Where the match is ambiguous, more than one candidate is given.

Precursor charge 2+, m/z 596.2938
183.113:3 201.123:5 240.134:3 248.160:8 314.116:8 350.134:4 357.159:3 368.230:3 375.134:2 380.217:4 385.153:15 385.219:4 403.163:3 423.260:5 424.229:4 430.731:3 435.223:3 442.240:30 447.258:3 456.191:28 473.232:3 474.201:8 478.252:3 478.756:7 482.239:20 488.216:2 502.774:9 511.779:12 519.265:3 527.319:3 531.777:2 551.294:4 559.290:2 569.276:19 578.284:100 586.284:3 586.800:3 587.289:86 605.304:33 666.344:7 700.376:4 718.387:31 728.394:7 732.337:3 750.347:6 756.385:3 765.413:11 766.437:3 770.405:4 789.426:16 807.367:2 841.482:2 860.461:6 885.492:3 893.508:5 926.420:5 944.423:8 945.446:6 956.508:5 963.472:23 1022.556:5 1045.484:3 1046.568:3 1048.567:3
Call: EVCAALYGHTK - 99%
Modifications: none; Molecular formula: C52H82N14O16S; Theoretical neutral mass: 1190.5754 Da; Precursor error: -2.0 ppm; Explained intensity: 61%; Backbone bonds with an ion: 10 of 10; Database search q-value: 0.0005
Marked peaks: 248.160 is y(2), 385.219 is y(3), 442.240 is y(4), 605.304 is y(5), 718.387 is y(6), 789.426 is y(7), 860.461 is y(8), 430.731 is y(8)²⁺, 963.472 is y(9), 482.239 is y(9)²⁺, 531.777 is y(10)²⁺, 403.163 is b(4), 474.201 is b(5), 587.289 is b(6), 750.347 is b(7), 807.367 is b(8), 944.423 is b(9), 1045.484 is b(10), 424.229 is y(4)-H2O, 700.376 is y(6)-H2O, 473.232 is y(9)-H2O²⁺, 314.116 is b(3)-H2O, 385.153 is b(4)-H2O, 456.191 is b(5)-H2O, 569.276 is b(6)-H2O, 732.337 is b(7)-H2O, 926.420 is b(9)-H2O, 201.123 is a(2), 559.290 is a(6)

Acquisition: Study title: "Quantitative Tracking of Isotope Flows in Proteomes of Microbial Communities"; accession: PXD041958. The study develops a proteomic stable isotope probing method that identifies and quantifies 15N incorporation into thousands of proteins from microbial community samples. It was validated with acid mine drainage biofilm standards of known 15N enrichment and then used to follow 15N flow from established into regrowing biofilms over time. These runs are repeat injections of one dynamic SIP sample at the first time point. Digestion protease: trypsin. Instrument and fragmentation method: LTQ Orbitrap Velos, CID.